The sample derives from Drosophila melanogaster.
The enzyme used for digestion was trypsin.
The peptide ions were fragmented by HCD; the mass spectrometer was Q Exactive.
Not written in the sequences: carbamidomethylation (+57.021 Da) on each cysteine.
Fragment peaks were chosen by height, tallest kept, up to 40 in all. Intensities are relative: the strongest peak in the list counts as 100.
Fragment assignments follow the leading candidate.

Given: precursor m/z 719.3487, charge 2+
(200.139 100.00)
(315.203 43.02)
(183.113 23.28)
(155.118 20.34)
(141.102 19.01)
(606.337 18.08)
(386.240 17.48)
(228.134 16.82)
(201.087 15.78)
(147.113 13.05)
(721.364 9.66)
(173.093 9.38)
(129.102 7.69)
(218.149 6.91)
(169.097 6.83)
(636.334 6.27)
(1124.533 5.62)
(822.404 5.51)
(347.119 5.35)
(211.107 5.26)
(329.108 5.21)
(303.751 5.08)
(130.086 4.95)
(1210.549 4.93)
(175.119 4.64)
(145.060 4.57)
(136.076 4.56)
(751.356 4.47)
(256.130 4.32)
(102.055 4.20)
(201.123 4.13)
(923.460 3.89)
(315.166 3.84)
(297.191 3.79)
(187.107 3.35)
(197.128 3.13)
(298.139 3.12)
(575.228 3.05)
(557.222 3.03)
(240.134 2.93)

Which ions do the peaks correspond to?
- y1-H2O, 129.102
- y1-NH3, 130.086
- Imm-Y, 136.076
- AP-CO internal, 141.102
- SG internal, 145.060
- y1, 147.113
- AP internal, 169.097
- a2, 200.139
- y2-NH3, 201.123
- b2-NH3, 211.107
- y2, 218.149
- b2, 228.134
- APA internal, 240.134
- y3-H2O, 297.191
- b3-NH3, 298.139
- b3, 315.166
- y3, 315.203
- SGSD internal, 347.119
- y4, 386.240
- b6-NH3, 557.222
- y6, 636.334
- y7, 751.356
- y12, 1210.549

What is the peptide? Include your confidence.
  NISGSDIDSYAPAK - 99%

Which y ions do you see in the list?
y1, y2, y3, y4, y6, y7 and y12.

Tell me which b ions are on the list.
b2 and b3.

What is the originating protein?
Flightin (fln, P35554), residues 137 to 150.

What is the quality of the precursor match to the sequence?
Theoretical m/z 719.3464; mass error +3.1 ppm.